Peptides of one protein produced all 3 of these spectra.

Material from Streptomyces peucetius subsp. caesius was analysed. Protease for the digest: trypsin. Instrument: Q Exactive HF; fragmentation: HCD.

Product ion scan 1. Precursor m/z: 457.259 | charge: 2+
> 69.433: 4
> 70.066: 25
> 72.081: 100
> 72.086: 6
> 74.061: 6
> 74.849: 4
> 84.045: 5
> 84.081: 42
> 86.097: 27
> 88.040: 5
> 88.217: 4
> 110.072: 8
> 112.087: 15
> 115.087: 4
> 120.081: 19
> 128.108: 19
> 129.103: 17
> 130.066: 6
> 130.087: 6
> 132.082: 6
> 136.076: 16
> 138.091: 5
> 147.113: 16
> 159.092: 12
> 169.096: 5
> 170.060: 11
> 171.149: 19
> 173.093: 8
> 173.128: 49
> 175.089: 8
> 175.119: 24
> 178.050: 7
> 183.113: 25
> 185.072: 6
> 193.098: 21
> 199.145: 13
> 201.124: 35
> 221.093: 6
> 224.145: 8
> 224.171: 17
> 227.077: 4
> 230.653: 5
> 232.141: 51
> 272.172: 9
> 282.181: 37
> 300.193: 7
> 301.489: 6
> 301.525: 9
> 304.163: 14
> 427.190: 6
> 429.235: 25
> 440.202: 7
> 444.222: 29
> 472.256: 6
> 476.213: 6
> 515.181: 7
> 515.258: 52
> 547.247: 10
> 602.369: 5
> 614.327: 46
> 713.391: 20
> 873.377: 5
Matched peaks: immonium V 72.081 | y5 515.258 | y2 232.141 | a2 173.128 | y6 614.327 | b3-H2O 282.181 | b2 201.124 | y4 444.222 | b2-H2O 183.113 | immonium P 70.066 | y1 175.119 | y7 713.391 | VV-CO internal 171.149 | immonium R-NH3 112.087 | VV internal 199.145 | b3 300.193 | immonium T 74.061 | y4-NH3 427.190 | immonium D 88.040 | AP internal 169.096
Candidate sequences:
- VTVVAPDGR, probability 0.99

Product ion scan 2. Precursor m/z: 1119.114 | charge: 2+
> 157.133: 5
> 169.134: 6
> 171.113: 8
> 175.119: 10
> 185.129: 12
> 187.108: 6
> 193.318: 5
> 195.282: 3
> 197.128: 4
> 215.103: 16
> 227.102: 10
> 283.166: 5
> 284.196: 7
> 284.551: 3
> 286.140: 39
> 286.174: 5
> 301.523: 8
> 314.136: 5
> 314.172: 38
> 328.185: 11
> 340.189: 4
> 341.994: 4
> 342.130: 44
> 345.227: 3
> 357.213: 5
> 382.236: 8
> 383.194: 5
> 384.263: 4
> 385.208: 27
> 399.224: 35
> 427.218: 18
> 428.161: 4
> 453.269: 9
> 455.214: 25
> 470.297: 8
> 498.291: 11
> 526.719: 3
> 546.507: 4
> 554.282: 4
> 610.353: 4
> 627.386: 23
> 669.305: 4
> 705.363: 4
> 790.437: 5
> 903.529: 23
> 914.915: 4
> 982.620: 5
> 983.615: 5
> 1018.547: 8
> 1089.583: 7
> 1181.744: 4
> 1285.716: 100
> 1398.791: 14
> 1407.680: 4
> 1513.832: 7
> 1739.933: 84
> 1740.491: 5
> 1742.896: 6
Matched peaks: y11 1285.716 | y15 1739.933 | PED internal 342.130 | DVA internal 286.140 | b3 314.172 | DVAL internal 399.224 | b4 385.208 | LPED internal 455.214 | y7 903.529 | y5 627.386 | b2 215.103 | y12 1398.791 | AL internal 185.129 | b5 498.291 | PE internal 227.102 | y1 175.119 | PEIL internal 453.269 | y8 1018.547 | a5 470.297 | VA internal 171.113 | y9 1089.583 | y13 1513.832 | VAL internal 284.196 | PV-CO internal 169.134 | a2 187.108 | a4 357.213 | PVAD internal 383.194 | AL-CO internal 157.133 | y6 790.437 | a3 286.174 | y5-NH3 610.353 | PV internal 197.128 | LPE internal 340.189 | y3-NH3 384.263
Candidate sequences:
- VDVALPEDIPVADLYPEILR, probability 0.99

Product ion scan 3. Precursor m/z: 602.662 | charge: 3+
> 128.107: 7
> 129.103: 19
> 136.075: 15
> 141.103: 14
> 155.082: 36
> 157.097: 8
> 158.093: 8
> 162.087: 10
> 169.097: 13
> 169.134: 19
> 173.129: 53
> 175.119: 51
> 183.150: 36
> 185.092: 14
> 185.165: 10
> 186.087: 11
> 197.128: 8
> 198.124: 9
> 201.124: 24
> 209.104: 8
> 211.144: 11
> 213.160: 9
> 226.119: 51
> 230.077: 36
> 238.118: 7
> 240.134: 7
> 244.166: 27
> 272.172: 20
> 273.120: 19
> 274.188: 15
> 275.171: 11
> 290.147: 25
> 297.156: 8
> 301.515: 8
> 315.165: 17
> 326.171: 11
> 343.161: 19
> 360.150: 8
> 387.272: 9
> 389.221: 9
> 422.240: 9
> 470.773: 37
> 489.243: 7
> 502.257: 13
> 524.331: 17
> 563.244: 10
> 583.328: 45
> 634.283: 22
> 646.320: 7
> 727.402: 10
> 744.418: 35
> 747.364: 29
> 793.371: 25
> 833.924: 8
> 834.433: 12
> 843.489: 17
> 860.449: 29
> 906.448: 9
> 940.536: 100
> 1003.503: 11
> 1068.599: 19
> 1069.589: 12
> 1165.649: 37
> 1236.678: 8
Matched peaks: y8 940.536 | a2 173.129 | APG internal 226.119 | y1 175.119 | y11²⁺ 583.328 | y11 1165.649 | y8²⁺ 470.773 | PG internal 155.082 | y6 744.418 | b2 201.124 | y10 1068.599 | VG-CO internal 129.103 | SGQ internal 273.120 | PV-CO internal 169.134 | y7 843.489 | y4 524.331 | y2 274.188 | immonium Y 136.075 | PA-CO internal 141.103 | SP internal 185.092 | PA internal 169.097 | GQ internal 186.087 | LV-CO internal 185.165 | y3 387.272 | LV internal 213.160 | PGAPV internal 422.240 | PV internal 197.128 | APGA internal 297.156 | y12 1236.678 | VG internal 157.097 | SGQS internal 360.150 | y1-NH3 158.093 | b3-H2O 240.134
Candidate sequences:
- LSGQSPAPGAPVGYHLVR, probability 0.99

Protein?
Type VII secretion integral membrane protein EccD (eccD, A0ABY6IFT0).

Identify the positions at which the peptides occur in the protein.
VTVVAPDGR (28-36), VDVALPEDIPVADLYPEILR (37-56), LSGQSPAPGAPVGYHLVR (57-74).

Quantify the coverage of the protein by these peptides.
The peptides include 47 of the 499 residues of the protein (9%).